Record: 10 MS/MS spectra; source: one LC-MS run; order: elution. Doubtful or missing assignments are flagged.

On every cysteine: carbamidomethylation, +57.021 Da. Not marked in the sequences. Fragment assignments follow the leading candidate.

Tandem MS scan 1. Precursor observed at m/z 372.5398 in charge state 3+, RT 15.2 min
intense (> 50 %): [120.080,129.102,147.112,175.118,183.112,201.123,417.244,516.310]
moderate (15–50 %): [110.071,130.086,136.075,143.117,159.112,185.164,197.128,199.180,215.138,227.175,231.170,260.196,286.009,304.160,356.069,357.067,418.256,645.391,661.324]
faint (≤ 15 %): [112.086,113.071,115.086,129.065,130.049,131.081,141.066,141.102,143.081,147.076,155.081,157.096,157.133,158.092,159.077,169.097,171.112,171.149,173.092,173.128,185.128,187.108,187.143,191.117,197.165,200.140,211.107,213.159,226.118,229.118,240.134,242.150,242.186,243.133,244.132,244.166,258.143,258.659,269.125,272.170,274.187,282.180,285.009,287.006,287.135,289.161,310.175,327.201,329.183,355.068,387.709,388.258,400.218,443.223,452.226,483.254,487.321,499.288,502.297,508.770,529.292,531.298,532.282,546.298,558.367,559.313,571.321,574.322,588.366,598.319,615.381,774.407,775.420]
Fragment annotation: 175.118 y1 +R, 289.161 y2 +N, 546.298 y4 +KE, 661.324 y5 +D, 774.407 y6 +I, 387.709 y6^2+, 452.226 y7^2+ +E, 508.770 y8^2+ +L, 213.159 b2 +VL, 158.092 y1-17, 443.223 y7-18^2+, 185.164 a2, 112.086 imm(R-17)
Proposed sequence: VLEIDKENR
How sure: 85%
Mods: none
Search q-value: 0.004

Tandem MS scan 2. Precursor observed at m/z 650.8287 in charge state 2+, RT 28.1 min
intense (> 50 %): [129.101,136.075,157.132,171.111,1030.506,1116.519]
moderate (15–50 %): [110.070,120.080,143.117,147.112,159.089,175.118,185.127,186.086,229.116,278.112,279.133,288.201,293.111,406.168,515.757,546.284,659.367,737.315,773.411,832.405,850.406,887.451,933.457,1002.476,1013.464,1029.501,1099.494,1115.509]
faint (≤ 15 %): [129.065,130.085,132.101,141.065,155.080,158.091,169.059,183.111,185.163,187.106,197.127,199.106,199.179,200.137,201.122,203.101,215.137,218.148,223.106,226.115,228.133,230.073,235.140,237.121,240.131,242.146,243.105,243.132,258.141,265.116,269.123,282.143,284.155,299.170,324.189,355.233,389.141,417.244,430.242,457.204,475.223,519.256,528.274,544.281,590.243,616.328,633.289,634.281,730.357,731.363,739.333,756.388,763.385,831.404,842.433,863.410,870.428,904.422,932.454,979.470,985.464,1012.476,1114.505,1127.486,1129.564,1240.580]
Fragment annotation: no ion series assigned
Proposed sequence: no confident match

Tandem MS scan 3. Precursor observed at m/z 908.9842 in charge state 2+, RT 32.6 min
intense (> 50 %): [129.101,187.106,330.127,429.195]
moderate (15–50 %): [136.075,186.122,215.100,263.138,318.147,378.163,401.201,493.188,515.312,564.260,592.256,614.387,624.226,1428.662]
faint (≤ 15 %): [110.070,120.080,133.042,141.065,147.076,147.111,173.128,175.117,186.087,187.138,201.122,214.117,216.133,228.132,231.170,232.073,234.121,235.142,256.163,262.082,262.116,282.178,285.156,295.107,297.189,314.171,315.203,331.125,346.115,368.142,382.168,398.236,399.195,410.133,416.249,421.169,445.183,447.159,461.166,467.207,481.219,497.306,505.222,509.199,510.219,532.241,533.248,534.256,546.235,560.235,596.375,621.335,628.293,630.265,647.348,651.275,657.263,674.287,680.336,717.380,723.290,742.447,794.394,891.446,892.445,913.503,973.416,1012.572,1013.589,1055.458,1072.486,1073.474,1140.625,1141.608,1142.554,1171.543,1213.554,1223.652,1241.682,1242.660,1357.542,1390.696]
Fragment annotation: 231.170 y2 +VL, 216.133 b2 +SK, 315.203 b3 +V, 416.249 b4 +T, 515.312 b5 +V, 614.387 b6 +V, 742.447 b8 +GA, 913.503 b10 +GN, 1012.572 b11 +V, 1140.625 b13 +GA, 1241.682 b14 +T, 621.335 b14^2+, 297.189 b3-18, 398.236 b4-18, 497.306 b5-18, 596.375 b6-18, 1223.652 b14-18, 133.042 imm(C(cam))
Proposed sequence: SKVTVVGAGNVGATCANVL
How sure: 90%
Mods: only the fixed ones
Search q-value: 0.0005

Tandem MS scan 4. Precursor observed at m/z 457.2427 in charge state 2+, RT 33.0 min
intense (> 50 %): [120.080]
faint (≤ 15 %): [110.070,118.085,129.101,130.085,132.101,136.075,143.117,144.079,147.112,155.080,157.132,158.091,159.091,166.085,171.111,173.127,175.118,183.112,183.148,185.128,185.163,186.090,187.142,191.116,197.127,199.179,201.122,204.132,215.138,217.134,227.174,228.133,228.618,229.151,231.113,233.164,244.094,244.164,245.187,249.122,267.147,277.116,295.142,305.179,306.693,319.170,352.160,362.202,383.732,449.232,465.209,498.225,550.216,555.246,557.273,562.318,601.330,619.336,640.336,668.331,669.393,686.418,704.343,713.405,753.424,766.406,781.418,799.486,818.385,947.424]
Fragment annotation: 147.112 y1 +K, 204.132 y2 +G, 305.179 y3 +T, 362.202 y4 +G, 449.232 y5 +S, 562.318 y6 +L, 619.336 y7 +G, 766.406 y8 +F, 295.142 b2 +FF, 352.160 b3 +G, 129.101 y1-18, 130.085 y1-17, 601.330 y7-18, 267.147 a2, 143.117 int. GL-28, 171.111 int. GL, 173.127 int. LS-28, 183.112 int. LS-18, 201.122 int. LS, 120.080 imm(F)
Proposed sequence: FFGLSGTGK
How sure: 99%
Mods: none
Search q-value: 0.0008

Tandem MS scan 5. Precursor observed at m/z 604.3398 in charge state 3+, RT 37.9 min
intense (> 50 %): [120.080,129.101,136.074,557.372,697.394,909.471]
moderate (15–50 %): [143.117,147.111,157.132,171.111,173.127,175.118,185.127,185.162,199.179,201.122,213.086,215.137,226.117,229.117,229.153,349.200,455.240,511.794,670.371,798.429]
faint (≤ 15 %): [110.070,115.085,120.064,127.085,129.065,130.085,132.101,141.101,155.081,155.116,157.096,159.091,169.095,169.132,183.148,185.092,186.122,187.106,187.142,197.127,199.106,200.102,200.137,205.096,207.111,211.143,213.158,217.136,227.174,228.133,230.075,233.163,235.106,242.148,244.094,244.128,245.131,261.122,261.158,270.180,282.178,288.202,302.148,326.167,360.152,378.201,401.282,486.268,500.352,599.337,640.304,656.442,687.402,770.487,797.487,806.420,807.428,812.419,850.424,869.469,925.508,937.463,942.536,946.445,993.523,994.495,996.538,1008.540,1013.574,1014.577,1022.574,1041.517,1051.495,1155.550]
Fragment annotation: no ion series assigned
Proposed sequence: unassigned

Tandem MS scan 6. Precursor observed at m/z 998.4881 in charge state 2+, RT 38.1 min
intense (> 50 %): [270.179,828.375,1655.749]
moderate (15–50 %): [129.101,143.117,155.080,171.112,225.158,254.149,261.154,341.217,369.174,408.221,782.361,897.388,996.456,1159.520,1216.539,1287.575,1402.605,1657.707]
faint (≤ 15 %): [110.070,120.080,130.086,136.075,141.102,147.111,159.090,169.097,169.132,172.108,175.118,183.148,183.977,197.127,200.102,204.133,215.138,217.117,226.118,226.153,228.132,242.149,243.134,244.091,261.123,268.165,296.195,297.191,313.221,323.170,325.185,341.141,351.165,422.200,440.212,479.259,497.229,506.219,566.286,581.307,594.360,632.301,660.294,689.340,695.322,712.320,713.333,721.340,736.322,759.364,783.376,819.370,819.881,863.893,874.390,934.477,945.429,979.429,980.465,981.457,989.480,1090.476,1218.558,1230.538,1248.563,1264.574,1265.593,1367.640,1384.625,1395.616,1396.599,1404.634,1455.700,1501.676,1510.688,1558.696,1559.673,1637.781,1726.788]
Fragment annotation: no ion series assigned
Proposed sequence: no confident match

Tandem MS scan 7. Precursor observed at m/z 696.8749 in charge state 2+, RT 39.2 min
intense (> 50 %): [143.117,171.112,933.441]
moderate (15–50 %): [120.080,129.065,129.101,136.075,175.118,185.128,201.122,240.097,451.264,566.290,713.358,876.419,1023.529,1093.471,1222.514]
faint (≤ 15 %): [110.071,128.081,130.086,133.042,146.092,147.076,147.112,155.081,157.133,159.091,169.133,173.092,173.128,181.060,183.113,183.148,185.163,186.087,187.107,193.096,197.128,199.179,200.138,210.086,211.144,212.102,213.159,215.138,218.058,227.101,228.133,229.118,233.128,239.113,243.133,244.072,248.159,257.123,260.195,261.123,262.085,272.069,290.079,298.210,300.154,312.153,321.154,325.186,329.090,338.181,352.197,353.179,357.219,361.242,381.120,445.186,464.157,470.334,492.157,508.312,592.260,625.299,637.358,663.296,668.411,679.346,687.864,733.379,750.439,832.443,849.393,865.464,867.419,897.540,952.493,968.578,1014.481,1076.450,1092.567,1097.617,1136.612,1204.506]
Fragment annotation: no ion series assigned
Proposed sequence: no confident match

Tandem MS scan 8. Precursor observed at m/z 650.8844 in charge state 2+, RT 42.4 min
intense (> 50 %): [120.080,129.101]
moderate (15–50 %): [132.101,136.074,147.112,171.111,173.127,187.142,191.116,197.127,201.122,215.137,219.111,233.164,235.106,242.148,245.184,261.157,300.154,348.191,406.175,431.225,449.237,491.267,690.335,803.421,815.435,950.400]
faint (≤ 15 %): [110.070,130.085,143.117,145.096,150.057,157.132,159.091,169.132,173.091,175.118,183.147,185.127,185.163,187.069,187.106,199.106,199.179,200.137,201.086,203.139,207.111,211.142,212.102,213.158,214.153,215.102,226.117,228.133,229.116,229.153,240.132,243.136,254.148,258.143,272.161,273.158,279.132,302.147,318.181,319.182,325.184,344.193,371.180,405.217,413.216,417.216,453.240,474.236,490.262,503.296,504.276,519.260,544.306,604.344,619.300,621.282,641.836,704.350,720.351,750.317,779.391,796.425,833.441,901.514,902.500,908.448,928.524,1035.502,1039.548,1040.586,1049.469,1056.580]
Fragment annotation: 132.101 y1 +I, 245.184 y2 +I, 261.157 b2 +LF, 503.296 b4 +NK, 604.344 b5 +T, 815.435 b7 +PN, 928.524 b8 +I, 1056.580 b9 +Q, 1039.548 b9-17, 233.164 a2, 120.080 imm(F)
Proposed sequence: LFNKTPNIQII
How sure: 85%
Mods: none
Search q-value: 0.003

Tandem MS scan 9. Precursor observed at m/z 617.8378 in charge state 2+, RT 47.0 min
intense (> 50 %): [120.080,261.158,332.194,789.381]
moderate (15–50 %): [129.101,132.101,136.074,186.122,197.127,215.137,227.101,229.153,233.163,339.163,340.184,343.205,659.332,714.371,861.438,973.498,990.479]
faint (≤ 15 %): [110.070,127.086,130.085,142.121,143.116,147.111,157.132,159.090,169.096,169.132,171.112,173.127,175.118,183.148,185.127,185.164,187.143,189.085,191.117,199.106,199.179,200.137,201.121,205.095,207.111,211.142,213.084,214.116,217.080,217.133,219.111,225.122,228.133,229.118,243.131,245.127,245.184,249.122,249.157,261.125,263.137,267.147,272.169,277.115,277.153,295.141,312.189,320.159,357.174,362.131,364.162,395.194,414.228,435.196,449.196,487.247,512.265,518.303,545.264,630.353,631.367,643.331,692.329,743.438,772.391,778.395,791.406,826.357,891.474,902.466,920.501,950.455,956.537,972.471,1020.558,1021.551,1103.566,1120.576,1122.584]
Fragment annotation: 132.101 y1 +L, 245.184 y2 +I, 186.122 b2 +KG, 414.228 b4 +LD, 643.331 b7 +AGT, 714.371 b8 +A, 861.438 b9 +F, 990.479 b10 +E, 1103.566 b11 +I, 169.096 b2-17, 263.137 b6-17^2+, 972.471 b10-18, 320.159 int. TAF, 357.174 int. GLDA, 449.196 int. TAFE, 120.080 imm(F)
Proposed sequence: KGLDAGTAFEIL
How sure: 99%
Mods: none
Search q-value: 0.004

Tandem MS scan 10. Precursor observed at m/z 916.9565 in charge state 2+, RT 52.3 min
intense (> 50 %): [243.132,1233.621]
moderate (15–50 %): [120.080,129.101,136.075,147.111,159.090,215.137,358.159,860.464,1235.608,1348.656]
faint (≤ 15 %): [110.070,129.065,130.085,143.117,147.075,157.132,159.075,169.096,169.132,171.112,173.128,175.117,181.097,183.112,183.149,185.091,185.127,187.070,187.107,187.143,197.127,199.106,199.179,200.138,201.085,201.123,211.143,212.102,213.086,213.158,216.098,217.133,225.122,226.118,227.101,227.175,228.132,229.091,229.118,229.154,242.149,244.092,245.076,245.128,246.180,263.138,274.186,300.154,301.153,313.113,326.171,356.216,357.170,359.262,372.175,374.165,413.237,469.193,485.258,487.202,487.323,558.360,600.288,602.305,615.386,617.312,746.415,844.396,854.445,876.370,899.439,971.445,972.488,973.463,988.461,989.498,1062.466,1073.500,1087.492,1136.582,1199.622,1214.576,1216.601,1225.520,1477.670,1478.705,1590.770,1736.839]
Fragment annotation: 147.111 y1 +K, 246.180 y2 +V, 359.262 y3 +L, 487.323 y4 +Q, 558.360 y5 +A, 615.386 y6 +G, 746.415 y7 +M, 860.464 y8 +N, 989.498 y9 +E, 1136.582 y10 +F, 1233.621 y11 +P, 617.312 y11^2+, 1348.656 y12 +D, 1477.670 y13 +E, 1590.770 y14 +L, 243.132 b2 +IE, 356.216 b3 +L, 485.258 b4 +E, 600.288 b5 +D, 844.396 b7 +PF, 973.463 b8 +E, 1087.492 b9 +N, 129.101 y1-18, 130.085 y1-17, 229.154 y2-17, 972.488 y9-17, 1216.601 y11-17, 225.122 b2-18, 215.137 a2, 129.065 int. GA, 185.091 int. DP-28, 213.086 int. DP, 213.158 int. LV, 216.098 int. EN-28, 217.133 int. PF-28, 242.149 int. QL, 244.092 int. EN, 245.076 int. ED, 245.128 int. PF, 358.159 int. LED, 372.175 int. ELE, 487.202 int. ELED, 120.080 imm(F)
Proposed sequence: IELEDPFENMGAQLVK
How sure: 99%
Mods: none
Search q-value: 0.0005

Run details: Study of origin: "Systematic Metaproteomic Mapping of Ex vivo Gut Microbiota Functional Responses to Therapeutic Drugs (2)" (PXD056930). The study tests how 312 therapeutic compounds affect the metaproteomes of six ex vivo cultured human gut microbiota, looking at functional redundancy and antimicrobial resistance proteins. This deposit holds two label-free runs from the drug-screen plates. Proteins were digested with trypsin. Fragmentation: HCD; instrument: Orbitrap Exploris 480.